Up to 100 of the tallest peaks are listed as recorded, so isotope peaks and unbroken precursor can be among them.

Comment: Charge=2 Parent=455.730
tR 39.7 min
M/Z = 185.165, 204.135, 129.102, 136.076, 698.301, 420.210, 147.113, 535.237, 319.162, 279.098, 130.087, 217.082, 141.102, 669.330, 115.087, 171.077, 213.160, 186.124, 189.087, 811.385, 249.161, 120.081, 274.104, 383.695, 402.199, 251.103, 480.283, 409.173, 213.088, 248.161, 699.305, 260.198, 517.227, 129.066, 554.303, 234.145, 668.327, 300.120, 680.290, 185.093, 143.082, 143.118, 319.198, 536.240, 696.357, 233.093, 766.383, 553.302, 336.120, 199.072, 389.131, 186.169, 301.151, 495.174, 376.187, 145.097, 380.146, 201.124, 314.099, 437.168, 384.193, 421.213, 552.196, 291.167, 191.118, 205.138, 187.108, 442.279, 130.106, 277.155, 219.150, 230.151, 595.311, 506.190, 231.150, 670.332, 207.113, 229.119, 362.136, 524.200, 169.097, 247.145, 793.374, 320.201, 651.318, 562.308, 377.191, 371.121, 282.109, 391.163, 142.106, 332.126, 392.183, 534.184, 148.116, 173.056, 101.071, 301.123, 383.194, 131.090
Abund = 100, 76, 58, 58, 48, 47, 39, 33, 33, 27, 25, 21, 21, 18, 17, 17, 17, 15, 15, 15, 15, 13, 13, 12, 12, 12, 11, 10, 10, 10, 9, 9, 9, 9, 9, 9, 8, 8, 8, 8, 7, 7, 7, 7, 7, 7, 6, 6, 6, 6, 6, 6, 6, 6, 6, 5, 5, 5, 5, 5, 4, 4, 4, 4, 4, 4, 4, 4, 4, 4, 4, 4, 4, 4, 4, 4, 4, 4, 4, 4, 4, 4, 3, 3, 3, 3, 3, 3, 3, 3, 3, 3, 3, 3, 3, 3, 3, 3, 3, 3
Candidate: VLYDTDGK
Confidence: 99%
Modifications: none
Formula: C40H63N9O15
Calculated monoisotopic mass: 909.4444 Da
Backbone bonds with an ion: 7 of 7
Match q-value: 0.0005
Protein match: Multifunctional fusion protein (msrB, D5RDT2)
Species: Fusobacterium nucleatum
Order not fixed by the main ion series: none
Annotation:
- y1-H2O, 129.102
- y1-NH3, 130.087
- y1-H2O+i, 130.106
- y1-NH3+i, 131.090
- imm Y, 136.076
- y1, 147.113
- y1+i, 148.116
- DG internal, 173.056
- a2, 185.165
- y2-H2O, 186.124
- a2+i, 186.169
- y2-NH3, 187.108
- DT-CO internal, 189.087
- DT-H2O internal, 199.072
- y2, 204.135
- y2+i, 205.138
- b2, 213.160
- DT internal, 217.082
- LY-CO internal, 249.161
- YD-CO internal, 251.103
- TDG internal, 274.104
- LY internal, 277.155
- YD internal, 279.098
- y3-H2O, 301.151
- y3, 319.162
- YDT-H2O internal, 362.136
- YDT internal, 380.146
- DTDG internal, 389.131
- LYD internal, 392.183
- y4-H2O, 402.199
- y4, 420.210
- y4+i, 421.213
- YDTD internal, 495.174
- y5-H2O, 517.227
- y5, 535.237
- y5+i, 536.240
- y6-H2O, 680.290
- y6, 698.301
- y6+i, 699.305
- y7-H2O, 793.374
- y7, 811.385

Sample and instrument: Taxon: Fusobacterium nucleatum subsp. nucleatum ATCC 23726. Conditions of this sample: strain: ATCC 23726; material: cells; genome: NZ_CP028109.1. enzyme=trypsin. Mass spectrometer Orbitrap Fusion, fragmentation HCD.